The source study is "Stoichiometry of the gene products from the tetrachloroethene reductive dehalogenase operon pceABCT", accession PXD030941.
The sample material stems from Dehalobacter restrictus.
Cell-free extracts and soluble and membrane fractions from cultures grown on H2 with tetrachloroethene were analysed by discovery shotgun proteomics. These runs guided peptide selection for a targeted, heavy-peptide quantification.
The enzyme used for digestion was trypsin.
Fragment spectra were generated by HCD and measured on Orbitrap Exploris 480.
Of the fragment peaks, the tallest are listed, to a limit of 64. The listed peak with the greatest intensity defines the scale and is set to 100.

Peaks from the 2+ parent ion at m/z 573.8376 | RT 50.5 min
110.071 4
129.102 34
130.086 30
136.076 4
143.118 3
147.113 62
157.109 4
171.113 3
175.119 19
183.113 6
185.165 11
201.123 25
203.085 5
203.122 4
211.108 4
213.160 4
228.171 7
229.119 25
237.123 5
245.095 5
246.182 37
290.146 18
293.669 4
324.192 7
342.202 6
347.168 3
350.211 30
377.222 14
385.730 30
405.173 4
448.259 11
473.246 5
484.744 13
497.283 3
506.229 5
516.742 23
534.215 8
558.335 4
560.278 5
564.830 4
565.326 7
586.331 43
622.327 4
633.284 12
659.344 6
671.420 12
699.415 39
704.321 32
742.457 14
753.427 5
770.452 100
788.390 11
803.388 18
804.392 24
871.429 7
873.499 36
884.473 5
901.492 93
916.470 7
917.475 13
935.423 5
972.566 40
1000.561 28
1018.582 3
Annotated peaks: 147.113 is y(1) +K | 246.182 is y(2) +V | 377.222 is y(3) +M | 448.259 is y(4) +A | 473.246 is b(5) | 586.331 is b(6) +I | 293.669 is b(6)²⁺ | 699.415 is b(7) +I | 350.211 is b(7)²⁺ | 770.452 is b(8) +A | 385.730 is b(8)²⁺ | 901.492 is b(9) +M | 1000.561 is b(10) +V | 129.102 is y(1)-H2O | 130.086 is y(1)-NH3 | 228.171 is y(2)-H2O | 753.427 is b(8)-NH3 | 884.473 is b(9)-NH3 | 558.335 is a(6) | 671.420 is a(7) | 742.457 is a(8) | 873.499 is a(9) | 972.566 is a(10) | 564.830 is parent-H2O²⁺ | 565.326 is parent-NH3²⁺ | 203.085 is int(AM)
Candidates:
1) RTGGTIIAMVK (0.99)
Molecular formula: C49H91N15O14S
Matched intensity: 66%
Cleavages seen: 6 of 10
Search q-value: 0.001
From protein: Potassium:proton antiporter (GQ588_08725, A0A857DH99)
Location: 113-123
Taxon: Dehalobacter restrictus
Probably mixed in: EVIVAVEDDR (2+, m/z 572.80): 175.119 is y(1) | 229.119 is b(2) | 290.146 is y(2) | 342.202 is b(3) | 405.173 is y(3) | 534.215 is y(4) | 633.284 is y(5) | 704.321 is y(6) | 803.388 is y(7) | 916.470 is y(8)